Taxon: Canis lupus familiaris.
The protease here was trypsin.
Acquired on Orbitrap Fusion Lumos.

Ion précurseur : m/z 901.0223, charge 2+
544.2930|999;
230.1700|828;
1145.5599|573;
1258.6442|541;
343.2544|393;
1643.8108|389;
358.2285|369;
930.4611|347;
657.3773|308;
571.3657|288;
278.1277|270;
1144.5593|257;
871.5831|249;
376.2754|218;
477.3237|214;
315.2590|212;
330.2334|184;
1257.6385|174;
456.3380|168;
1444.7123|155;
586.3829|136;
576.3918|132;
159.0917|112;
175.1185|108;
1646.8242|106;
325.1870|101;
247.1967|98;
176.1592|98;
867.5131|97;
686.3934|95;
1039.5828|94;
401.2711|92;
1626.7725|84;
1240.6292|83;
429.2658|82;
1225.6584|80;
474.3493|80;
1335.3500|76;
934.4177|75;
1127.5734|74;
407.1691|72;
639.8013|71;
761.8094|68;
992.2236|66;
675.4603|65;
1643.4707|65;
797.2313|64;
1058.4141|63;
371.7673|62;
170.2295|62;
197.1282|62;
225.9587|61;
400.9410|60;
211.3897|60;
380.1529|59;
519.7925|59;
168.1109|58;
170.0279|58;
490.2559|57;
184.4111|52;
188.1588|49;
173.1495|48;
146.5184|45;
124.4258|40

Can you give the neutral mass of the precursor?
1800.030 Da, where the mass equals 2 times (m/z − 1.00728).

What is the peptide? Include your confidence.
{"[TMT6plex]-LLN[Deamidated]DEDPVVVTK[TMT6plex]": "confident"}

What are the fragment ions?
whole tag = 230.1700 | a1+ = 315.2590 | b1+ = 343.2544 | y1+ = 376.2754 | b2+ = 456.3380 | y2+ = 477.3237 | b3+ = 571.3657 | y3+ = 576.3918 | y4+ = 675.4603 | b4+ = 686.3934 | y6+ = 871.5831 | b6+ = 930.4611 | b9+ = 1225.6584

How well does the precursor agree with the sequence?
By calculation the m/z is 901.0216, which means an error of +0.8 ppm.

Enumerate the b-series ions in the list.
b1, b2, b3, b4, b6 and b9.